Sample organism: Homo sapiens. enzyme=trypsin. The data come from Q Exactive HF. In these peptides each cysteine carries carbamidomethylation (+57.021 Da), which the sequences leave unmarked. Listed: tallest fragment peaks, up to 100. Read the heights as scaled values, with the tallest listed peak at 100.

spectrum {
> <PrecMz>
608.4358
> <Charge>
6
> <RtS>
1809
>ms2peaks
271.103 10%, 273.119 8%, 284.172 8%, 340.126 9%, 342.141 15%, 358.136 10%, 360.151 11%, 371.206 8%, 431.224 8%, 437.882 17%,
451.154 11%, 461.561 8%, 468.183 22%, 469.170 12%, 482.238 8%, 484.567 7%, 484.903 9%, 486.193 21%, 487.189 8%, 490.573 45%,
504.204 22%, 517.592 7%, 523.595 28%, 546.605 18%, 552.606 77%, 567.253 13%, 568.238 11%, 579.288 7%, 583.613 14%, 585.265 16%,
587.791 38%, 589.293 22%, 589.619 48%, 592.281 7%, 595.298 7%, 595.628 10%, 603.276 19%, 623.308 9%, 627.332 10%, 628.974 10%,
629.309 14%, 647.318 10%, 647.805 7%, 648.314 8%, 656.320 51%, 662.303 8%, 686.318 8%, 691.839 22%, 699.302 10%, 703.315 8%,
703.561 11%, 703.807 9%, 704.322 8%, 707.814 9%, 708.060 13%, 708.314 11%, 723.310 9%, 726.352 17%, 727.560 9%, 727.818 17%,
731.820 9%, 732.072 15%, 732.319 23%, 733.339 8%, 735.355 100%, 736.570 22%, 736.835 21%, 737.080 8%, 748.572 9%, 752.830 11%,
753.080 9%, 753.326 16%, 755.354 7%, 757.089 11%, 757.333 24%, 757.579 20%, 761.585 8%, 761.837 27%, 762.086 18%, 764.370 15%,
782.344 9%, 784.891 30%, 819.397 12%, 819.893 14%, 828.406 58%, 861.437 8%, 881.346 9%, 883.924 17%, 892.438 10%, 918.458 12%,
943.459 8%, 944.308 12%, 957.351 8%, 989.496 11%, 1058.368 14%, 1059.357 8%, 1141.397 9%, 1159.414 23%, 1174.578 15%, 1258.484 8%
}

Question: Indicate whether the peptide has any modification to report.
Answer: No, there is none to report.

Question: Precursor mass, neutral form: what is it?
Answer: It is 3644.571 Da, since (m/z − 1.00728) × 6 gives that value.

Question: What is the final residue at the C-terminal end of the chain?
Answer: Lysine (K).

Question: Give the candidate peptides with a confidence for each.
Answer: GSSGSQVTNSEGHSEDSDTQSVSAHGQAGPHQQSHK - 0.99

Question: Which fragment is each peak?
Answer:
- y(2) +HK, 284.172
- y(3) +S, 371.206
- y(7), 861.437
- y(7)^2, 431.224
- y(8) +G, 918.458
- y(9) +A, 989.496
- y(11) +GQ, 1174.578
- y(11)^2, 587.791
- y(12)^2 +H, 656.320
- y(12)^3, 437.882
- y(13)^2 +A, 691.839
- y(13)^3, 461.561
- y(14)^2 +S, 735.355
- y(14)^3, 490.573
- y(15)^2 +V, 784.891
- y(15)^3, 523.595
- y(16)^2 +S, 828.406
- y(16)^3, 552.606
- y(17)^2 +Q, 892.438
- y(17)^3, 595.298
- y(18)^3 +T, 628.974
- b(6), 504.204
- b(7) +V, 603.276
- b(8) +T, 704.322
- b(18)^2, 881.346
- y(4)-NH3, 482.238
- y(12)-H2O^2, 647.318
- y(12)-NH3^2, 647.805
- y(14)-H2O^2, 726.352
- y(16)-H2O^2, 819.397
- y(16)-NH3^2, 819.893
- y(17)-NH3^2, 883.924
- b(4)-H2O, 271.103
- b(5)-H2O, 358.136
- b(6)-H2O, 486.193
- b(7)-H2O, 585.265
- b(8)-H2O, 686.318
- internal GSQ, 273.119
- internal SGSQ, 360.151
- internal HSED, 469.170
- y(17)^3 iso1, 595.628
- y(18)^3 iso1, 629.309

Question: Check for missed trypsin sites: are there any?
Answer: None were missed.

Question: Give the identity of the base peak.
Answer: For m/z 735.355, the assignment is y(14)^2: the last 14 residues (SAHGQAGPHQQSHK), charge 2+.

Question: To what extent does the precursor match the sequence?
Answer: Calculated m/z: 608.4357; error: +0.1 ppm.